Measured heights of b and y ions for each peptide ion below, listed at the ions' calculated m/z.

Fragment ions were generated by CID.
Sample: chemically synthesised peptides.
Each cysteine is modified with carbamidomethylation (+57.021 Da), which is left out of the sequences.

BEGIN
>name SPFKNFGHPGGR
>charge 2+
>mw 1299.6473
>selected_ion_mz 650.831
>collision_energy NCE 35
m/z (Th) | INTENSITY | assignment
----- | ----- | -----
185.092 | 0.01 | b2
232.140 | 0.04 | y2
289.162 | 0.03 | y3
332.160 | 0.11 | b3
361.187 | 0.01 | b6++
364.185 | 0.01 | y7++
386.215 | 1.00 | y4
389.698 | 0.01 | b7++
421.207 | 0.03 | y8++
458.227 | 0.03 | b8++
460.255 | 0.15 | b4
485.254 | 0.51 | y9++
523.274 | 0.24 | y5
535.264 | 0.01 | b10++
558.789 | 0.66 | y10++
574.298 | 0.14 | b5
580.295 | 0.42 | y6
721.367 | 0.16 | b6
727.363 | 0.40 | y7
778.388 | 0.09 | b7
841.406 | 0.95 | y8
915.447 | 0.66 | b8
969.501 | 0.30 | y9
1012.500 | 0.04 | b9
1069.521 | 0.04 | b10
1116.570 | 0.09 | y10
1126.543 | 0.04 | b11
1213.623 | 0.01 | y11
END

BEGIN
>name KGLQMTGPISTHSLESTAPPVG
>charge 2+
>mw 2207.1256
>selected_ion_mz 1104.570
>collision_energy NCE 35
m/z (Th) | INTENSITY | assignment
----- | ----- | -----
369.213 | 0.40 | y4
427.266 | 0.01 | b4
440.250 | 0.04 | y5
541.298 | 0.04 | y6
558.307 | 0.04 | b5
598.301 | 0.02 | y12++
626.329 | 0.02 | b12++
628.330 | 0.02 | y7
641.817 | 0.02 | y13++
659.354 | 0.02 | b6
698.359 | 0.03 | y14++
716.376 | 0.03 | b7
726.387 | 0.04 | b14++
757.373 | 0.03 | y8
775.396 | 0.02 | y16++
790.909 | 0.07 | b15++
813.429 | 0.05 | b8
834.425 | 0.03 | b16++
870.457 | 0.05 | y9
884.949 | 0.06 | b17++
891.441 | 0.04 | y18++
920.467 | 0.45 | b18++
926.513 | 0.10 | b9
955.470 | 0.14 | y19++
957.489 | 0.08 | y10
968.993 | 0.19 | b19++
1013.545 | 0.15 | b10
1017.520 | 0.09 | b20++
1040.523 | 0.47 | y21++
1067.054 | 0.78 | b21++
1114.593 | 0.01 | b11
1195.595 | 0.02 | y12
1251.651 | 0.07 | b12
1282.627 | 0.05 | y13
1338.683 | 0.04 | b13
1395.711 | 0.03 | y14
1451.767 | 0.06 | b14
1492.764 | 0.04 | y15
1549.786 | 0.03 | y16
1580.810 | 0.10 | b15
1650.833 | 0.03 | y17
1667.842 | 0.01 | b16
1768.890 | 0.05 | b17
1781.874 | 0.02 | y18
1839.927 | 1.00 | b18
1909.932 | 0.01 | y19
END

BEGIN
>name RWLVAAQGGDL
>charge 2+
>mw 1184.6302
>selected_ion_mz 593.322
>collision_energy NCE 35
m/z (Th) | INTENSITY | assignment
----- | ----- | -----
247.129 | 0.08 | y2
304.150 | 0.02 | y3
313.692 | 0.01 | b5++
343.188 | 0.10 | b2
349.211 | 0.03 | b6++
361.172 | 0.25 | y4
413.240 | 0.06 | b7++
441.751 | 0.06 | b8++
456.272 | 0.22 | b3
470.262 | 0.03 | b9++
489.230 | 0.34 | y5
527.775 | 1.00 | b10++
555.340 | 0.68 | b4
560.267 | 0.31 | y6
626.377 | 0.49 | b5
631.305 | 0.47 | y7
697.414 | 0.53 | b6
730.373 | 0.18 | y8
825.473 | 0.71 | b7
843.457 | 0.04 | y9
882.494 | 0.11 | b8
939.516 | 0.14 | b9
1029.536 | 0.01 | y10
1054.543 | 0.13 | b10
END

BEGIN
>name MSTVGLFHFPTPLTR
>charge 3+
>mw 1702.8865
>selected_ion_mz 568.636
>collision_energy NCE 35
m/z (Th) | INTENSITY | assignment
----- | ----- | -----
175.119 | 0.01 | y1
195.129 | 0.01 | y3++
219.080 | 0.07 | b2
243.655 | 0.03 | y4++
276.167 | 0.01 | y2
294.179 | 0.01 | y5++
320.127 | 0.02 | b3
342.706 | 0.04 | y6++
389.251 | 0.01 | y3
416.240 | 0.03 | y7++
419.196 | 0.06 | b4
437.218 | 0.02 | b8++
476.217 | 0.03 | b5
486.303 | 0.10 | y4
510.752 | 0.03 | b9++
558.303 | 0.23 | y9++
559.279 | 0.13 | b10++
587.351 | 0.02 | y5
589.301 | 0.02 | b6
609.802 | 0.05 | b11++
614.846 | 0.13 | y10++
643.356 | 1.00 | y11++
658.329 | 0.01 | b12++
684.404 | 0.24 | y6
692.890 | 0.35 | y12++
714.871 | 0.01 | b13++
736.370 | 0.02 | b7
743.414 | 0.85 | y13++
765.395 | 0.01 | b14++
786.930 | 0.75 | y14++
831.472 | 0.03 | y7
873.429 | 0.02 | b8
968.531 | 0.01 | y8
1020.497 | 0.01 | b9
1115.600 | 0.01 | y9
1117.550 | 0.01 | b10
1218.598 | 0.01 | b11
1228.684 | 0.01 | y10
1285.705 | 0.01 | y11
END

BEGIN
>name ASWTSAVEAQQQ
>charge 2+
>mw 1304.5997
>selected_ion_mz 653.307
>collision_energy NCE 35
m/z (Th) | INTENSITY | assignment
----- | ----- | -----
275.135 | 0.07 | y2
345.156 | 0.01 | b3
403.194 | 0.09 | y3
446.203 | 0.06 | b4
474.231 | 0.30 | y4
533.235 | 0.03 | b5
603.273 | 1.00 | y5
604.273 | 0.36 | b6
702.342 | 0.20 | y6
703.341 | 0.80 | b7
773.379 | 0.07 | y7
832.384 | 0.28 | b8
860.411 | 0.11 | y8
903.421 | 0.16 | b9
961.458 | 0.05 | y9
1031.479 | 0.14 | b10
1147.538 | 0.01 | y10
1159.538 | 0.15 | b11
END

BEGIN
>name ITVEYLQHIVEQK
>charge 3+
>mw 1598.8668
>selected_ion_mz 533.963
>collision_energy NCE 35
m/z (Th) | INTENSITY | assignment
----- | ----- | -----
215.139 | 0.39 | b2
252.145 | 0.01 | y4++
275.171 | 0.07 | y2
308.687 | 0.01 | y5++
314.207 | 0.01 | b3
377.216 | 0.04 | y6++
404.214 | 0.03 | y3
441.246 | 0.04 | y7++
443.250 | 0.05 | b4
492.761 | 0.02 | b8++
497.788 | 0.12 | y8++
503.282 | 0.09 | y4
549.303 | 0.02 | b9++
579.319 | 0.36 | y9++
598.837 | 0.02 | b10++
606.313 | 0.03 | b5
616.366 | 0.05 | y5
643.841 | 0.58 | y10++
663.359 | 0.04 | b11++
719.397 | 0.02 | b6
727.388 | 0.01 | b12++
743.899 | 1.00 | y12++
753.425 | 0.04 | y6
847.456 | 0.01 | b7
881.484 | 0.02 | y7
984.515 | 0.01 | b8
994.568 | 0.01 | y8
1097.599 | 0.01 | b9
1157.631 | 0.01 | y9
1196.667 | 0.01 | b10
1286.674 | 0.01 | y10
1325.710 | 0.01 | b11
END

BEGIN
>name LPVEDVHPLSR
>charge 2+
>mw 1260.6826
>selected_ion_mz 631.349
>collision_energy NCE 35
m/z (Th) | INTENSITY | assignment
----- | ----- | -----
175.119 | 0.01 | y1
211.144 | 0.03 | b2
262.151 | 0.03 | y2
305.177 | 0.01 | y5++
310.213 | 0.03 | b3
354.711 | 0.01 | y6++
375.235 | 0.02 | y3
412.225 | 0.02 | y7++
439.255 | 0.06 | b4
444.235 | 0.01 | b8++
472.288 | 0.69 | y4
476.746 | 0.07 | y8++
500.777 | 0.01 | b9++
526.280 | 0.20 | y9++
544.293 | 0.01 | b10++
554.282 | 0.16 | b5
574.807 | 1.00 | y10++
609.347 | 0.48 | y5
653.350 | 0.09 | b6
708.415 | 0.28 | y6
790.409 | 0.36 | b7
823.442 | 0.27 | y7
887.462 | 0.02 | b8
952.485 | 0.36 | y8
1000.546 | 0.04 | b9
1051.553 | 0.23 | y9
1087.578 | 0.02 | b10
1148.606 | 0.02 | y10
END